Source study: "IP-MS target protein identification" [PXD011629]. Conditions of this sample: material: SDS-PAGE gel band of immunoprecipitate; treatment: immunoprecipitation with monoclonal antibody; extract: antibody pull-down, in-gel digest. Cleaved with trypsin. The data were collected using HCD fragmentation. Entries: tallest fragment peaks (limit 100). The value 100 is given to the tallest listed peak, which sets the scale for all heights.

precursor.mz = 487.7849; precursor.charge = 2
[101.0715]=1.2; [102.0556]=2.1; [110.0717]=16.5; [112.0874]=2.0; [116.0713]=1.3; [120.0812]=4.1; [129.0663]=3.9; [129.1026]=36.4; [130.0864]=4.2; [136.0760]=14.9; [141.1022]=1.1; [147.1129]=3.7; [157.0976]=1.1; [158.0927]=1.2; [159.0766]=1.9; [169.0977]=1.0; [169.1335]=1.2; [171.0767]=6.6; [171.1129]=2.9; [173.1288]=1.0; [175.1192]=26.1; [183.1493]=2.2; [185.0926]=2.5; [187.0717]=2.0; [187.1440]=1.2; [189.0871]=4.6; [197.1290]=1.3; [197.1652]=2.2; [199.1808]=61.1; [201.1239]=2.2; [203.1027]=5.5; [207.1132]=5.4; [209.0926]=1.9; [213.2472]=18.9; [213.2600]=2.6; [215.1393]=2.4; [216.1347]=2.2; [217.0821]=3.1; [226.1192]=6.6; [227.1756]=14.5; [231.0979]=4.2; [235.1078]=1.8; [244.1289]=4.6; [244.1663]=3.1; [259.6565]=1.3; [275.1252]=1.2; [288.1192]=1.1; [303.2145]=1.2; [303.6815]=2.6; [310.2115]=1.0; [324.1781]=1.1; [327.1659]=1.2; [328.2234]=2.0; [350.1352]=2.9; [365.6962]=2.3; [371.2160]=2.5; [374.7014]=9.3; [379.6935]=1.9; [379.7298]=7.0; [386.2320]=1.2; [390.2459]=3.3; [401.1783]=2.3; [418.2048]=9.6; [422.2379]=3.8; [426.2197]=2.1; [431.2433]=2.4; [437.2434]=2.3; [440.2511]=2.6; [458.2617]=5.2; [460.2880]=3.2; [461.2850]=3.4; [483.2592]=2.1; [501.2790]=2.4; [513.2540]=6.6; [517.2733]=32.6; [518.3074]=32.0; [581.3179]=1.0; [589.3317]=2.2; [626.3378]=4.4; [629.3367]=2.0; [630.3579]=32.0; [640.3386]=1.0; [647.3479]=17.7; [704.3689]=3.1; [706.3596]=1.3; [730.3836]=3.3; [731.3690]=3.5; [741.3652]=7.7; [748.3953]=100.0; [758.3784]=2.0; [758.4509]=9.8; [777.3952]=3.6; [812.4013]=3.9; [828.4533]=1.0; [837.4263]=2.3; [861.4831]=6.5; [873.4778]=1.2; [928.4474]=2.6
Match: LITEGASKR, almost certain
Modified residues: none
Monoisotopic mass: 973.5556 Da
Mass error: -0.4 ppm
Bond coverage: 8 of 8
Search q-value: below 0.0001
Organism: Homo sapiens
Annotated peaks: 175.12 [y1], 303.21 [y2], 390.25 [y3], 461.29 [y4], 518.31 [y5], 259.66 [y5(2+)], 647.35 [y6], 324.18 [y6(2+)], 748.40 [y7], 374.70 [y7(2+)], 861.48 [y8], 431.24 [y8(2+)], 227.18 [b2], 328.22 [b3], 158.09 [y1-NH3], 501.28 [y5-NH3], 629.34 [y6-H2O], 730.38 [y7-H2O], 731.37 [y7-NH3], 365.70 [y7-H2O(2+)], 422.24 [y8-H2O(2+)], 310.21 [b3-H2O], 199.18 [a2], 101.07 [int. GA-CO], 129.07 [int. GA], 159.08 [int. AS], 187.07 [int. EG], 187.14 [int. IT-CO], 197.13 [int. IT-H2O], 203.10 [int. TE-CO], 215.14 [int. IT], 216.13 [int. SK], 231.10 [int. TE], 288.12 [int. TEG], 102.06 [imm E], 112.09 [imm R-NH3]